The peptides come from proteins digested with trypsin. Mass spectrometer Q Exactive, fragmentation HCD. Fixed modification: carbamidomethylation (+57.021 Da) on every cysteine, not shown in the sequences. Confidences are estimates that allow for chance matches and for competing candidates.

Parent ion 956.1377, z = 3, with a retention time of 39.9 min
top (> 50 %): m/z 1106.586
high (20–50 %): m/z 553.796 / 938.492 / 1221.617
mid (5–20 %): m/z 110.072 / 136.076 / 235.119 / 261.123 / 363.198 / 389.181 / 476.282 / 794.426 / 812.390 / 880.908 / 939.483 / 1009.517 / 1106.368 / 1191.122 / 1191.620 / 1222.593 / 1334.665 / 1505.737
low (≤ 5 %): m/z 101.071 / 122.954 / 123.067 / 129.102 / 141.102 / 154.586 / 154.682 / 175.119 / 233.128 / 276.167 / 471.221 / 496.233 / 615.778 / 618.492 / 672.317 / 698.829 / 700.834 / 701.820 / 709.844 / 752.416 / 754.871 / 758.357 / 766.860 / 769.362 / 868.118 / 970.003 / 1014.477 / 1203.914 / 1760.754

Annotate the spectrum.
* 175.119 = y1 +R
* 276.167 = y2 +T
* 363.198 = y3 +S
* 476.282 = y4 +I
* 938.492 = y8
* 1009.517 = y9 +A
* 1106.586 = y10 +P
* 553.796 = y10 2+
* 1221.617 = y11 +D
* 235.119 = b2 +HP
* 709.844 = b13 2+
* 766.860 = b14 2+ +N
* 880.908 = b16 2+ +LD
* 1014.477 = b9-H2O
* 615.778 = b11-H2O 2+
* 672.317 = b12-H2O 2+
* 700.834 = b13-H2O 2+
* 758.357 = b14-NH3 2+
* 110.072 = immonium H
* 136.076 = immonium Y

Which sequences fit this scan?
1. HPPKDWGDVDTLGNLDPAGEYIISTR | firm

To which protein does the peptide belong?
Arginine kinase (ANN_00119, A0ABQ8TS97), residues 366 to 391; the same sequence is also encoded elsewhere (other genes: 3).

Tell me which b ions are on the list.
b2, b13, b14 and b16.

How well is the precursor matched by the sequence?
The error is -0.7 ppm, given a calculated m/z of 956.1384.